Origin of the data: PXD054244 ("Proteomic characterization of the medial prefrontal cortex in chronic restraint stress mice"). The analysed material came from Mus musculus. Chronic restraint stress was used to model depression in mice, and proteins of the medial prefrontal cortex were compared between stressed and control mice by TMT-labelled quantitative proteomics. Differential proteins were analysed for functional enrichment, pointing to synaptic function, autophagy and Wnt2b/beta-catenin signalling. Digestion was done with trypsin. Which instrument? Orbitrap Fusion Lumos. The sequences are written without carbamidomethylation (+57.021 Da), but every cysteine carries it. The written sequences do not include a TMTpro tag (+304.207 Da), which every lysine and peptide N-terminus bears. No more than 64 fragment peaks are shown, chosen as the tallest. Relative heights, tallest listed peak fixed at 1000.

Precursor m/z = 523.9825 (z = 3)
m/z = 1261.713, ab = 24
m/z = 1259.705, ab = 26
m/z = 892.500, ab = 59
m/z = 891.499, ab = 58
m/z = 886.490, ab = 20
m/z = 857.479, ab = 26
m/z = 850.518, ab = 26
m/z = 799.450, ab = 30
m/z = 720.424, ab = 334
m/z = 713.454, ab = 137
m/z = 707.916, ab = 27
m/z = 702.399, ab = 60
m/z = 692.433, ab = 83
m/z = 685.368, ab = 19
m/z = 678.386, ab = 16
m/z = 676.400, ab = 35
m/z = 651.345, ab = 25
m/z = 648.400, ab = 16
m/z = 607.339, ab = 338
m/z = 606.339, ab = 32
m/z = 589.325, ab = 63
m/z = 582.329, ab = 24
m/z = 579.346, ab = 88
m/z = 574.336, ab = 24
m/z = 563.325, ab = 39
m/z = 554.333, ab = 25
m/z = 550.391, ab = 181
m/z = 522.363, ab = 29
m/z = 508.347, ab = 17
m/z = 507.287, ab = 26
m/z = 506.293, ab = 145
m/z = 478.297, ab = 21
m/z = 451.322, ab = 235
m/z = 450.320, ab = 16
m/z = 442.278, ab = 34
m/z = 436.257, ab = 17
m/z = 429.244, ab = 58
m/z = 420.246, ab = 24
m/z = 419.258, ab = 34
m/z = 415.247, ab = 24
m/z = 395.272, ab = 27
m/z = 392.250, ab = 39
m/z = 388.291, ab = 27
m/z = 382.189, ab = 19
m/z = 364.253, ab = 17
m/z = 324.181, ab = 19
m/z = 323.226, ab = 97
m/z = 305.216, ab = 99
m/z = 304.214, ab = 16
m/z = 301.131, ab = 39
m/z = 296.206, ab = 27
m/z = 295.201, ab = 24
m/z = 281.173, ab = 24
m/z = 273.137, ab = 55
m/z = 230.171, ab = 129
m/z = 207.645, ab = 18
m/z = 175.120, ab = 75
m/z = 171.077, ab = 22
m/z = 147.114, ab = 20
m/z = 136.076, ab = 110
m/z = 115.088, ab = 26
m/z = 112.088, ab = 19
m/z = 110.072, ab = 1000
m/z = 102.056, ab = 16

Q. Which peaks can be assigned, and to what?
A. y1 +K = 451.322; y2 +V = 550.391; y3 +Y = 713.454; y4 +H = 850.518; b1 +S = 392.250; b2 +N = 506.293; b3 +T = 607.339; b4 +L = 720.424; b5 +H = 857.479; b5²⁺ = 429.244; b3-H2O = 589.325; b5-H2O²⁺ = 420.246; a1 = 364.253; a2 = 478.297; a3 = 579.346; a4 = 692.433; int HY-CO = 273.137; int HY = 301.131; immonium H = 110.072; immonium Y = 136.076; whole tag = 305.216

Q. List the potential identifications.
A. SNTLHYVK - 0.99